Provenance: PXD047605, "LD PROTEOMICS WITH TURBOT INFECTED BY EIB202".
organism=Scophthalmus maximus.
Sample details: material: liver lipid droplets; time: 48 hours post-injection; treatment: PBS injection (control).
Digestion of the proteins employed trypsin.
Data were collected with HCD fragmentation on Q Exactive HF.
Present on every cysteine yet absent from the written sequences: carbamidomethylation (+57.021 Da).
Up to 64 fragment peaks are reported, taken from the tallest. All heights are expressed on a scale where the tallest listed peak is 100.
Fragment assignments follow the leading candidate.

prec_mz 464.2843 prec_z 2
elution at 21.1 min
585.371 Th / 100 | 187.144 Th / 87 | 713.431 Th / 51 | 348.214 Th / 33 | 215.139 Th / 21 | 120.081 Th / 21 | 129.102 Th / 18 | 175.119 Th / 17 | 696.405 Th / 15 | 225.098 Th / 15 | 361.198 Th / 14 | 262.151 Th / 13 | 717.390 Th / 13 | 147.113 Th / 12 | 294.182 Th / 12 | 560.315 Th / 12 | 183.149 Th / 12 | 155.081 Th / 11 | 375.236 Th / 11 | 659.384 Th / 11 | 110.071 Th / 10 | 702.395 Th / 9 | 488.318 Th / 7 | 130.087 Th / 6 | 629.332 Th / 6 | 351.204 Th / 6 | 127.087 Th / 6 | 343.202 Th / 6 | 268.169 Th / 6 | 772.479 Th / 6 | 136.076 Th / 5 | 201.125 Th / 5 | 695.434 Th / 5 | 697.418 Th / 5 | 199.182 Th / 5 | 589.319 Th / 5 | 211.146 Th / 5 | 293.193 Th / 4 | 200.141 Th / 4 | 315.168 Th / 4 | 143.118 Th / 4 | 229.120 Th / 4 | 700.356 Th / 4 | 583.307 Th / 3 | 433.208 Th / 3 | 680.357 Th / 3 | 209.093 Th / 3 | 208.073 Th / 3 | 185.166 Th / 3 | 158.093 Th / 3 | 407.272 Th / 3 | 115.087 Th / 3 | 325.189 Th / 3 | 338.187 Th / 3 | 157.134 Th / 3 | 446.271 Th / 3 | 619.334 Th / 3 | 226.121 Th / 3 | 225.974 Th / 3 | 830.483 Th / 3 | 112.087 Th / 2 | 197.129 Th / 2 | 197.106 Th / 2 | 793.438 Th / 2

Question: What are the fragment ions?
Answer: {"112.087": "immonium R-NH3", "158.093": "y1-NH3+", "175.119": "y1+", "183.149": "int. PI-CO", "187.144": "a2+", "197.129": "b2-H2O+", "201.125": "int. IS", "211.146": "int. PI", "215.139": "b2+", "262.151": "y2+", "293.193": "y5++", "325.189": "b3-H2O+", "343.202": "b3+", "348.214": "y6-H2O++", "375.236": "y3+", "488.318": "y4+", "585.371": "y5+", "696.405": "y6-NH3+", "713.431": "y6+"}

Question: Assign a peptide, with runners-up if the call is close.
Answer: TIQPIISR
Confidence in the match: 0.99
Other possibilities: none in contention